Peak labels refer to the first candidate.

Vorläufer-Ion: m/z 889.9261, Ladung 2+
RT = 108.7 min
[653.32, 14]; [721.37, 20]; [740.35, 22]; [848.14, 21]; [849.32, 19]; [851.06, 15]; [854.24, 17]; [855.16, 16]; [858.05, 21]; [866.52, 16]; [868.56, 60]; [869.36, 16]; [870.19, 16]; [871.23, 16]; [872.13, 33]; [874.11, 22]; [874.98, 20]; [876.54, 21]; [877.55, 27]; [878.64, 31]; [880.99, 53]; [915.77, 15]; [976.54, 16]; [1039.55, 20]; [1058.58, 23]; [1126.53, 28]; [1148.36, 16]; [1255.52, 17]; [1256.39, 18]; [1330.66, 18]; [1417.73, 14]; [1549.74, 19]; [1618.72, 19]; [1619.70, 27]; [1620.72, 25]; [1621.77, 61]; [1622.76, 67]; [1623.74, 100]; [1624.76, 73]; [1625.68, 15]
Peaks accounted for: y9 (721.37), y10 (868.56), y13 (1039.55), y14 (1126.53), y16 (1330.66), y17 (1417.73), b4 (653.32), b5 (740.35), b9 (1058.58), p-H2O^2 (880.99), y10 13C (869.36)
Call: [+304.2071]-GSGFSGGGFGGGGFGGGR - strong
PTMs: a TMTpro tag on the N-terminus; Chemical formula: C71[13C]7H112N22[15N]2O24; Mass error: -4.5 ppm; Share of listed intensity explained: 27%; Cleavages seen: 6 of 17; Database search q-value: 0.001; Protein match: Keratin, type II cytoskeletal 2 epidermal (KRT2, P35908); Organism: Homo sapiens; Neutral mass: 1777.838 Da; Cleavage: one end was not made by the enzyme; Order not shown by the fragments: G3-F4, G10-R18

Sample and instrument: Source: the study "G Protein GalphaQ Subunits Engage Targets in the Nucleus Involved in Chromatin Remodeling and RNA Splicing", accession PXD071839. In terms of species, the sample is from Homo sapiens. Conditions of this sample: strain: HEK293A; material: cells; extract: streptavidin pulldown of biotinylated proteins; multiplexed conditions: Galphaq(Q209L)-TurboID, Galphaq(wild type)-TurboID, TurboID-CaaX control. Digestion was done with trypsin. MS2 spectra: CID, acquired on Orbitrap Fusion. Fragments were measured at unit resolution, so match them within 0.5 m/z.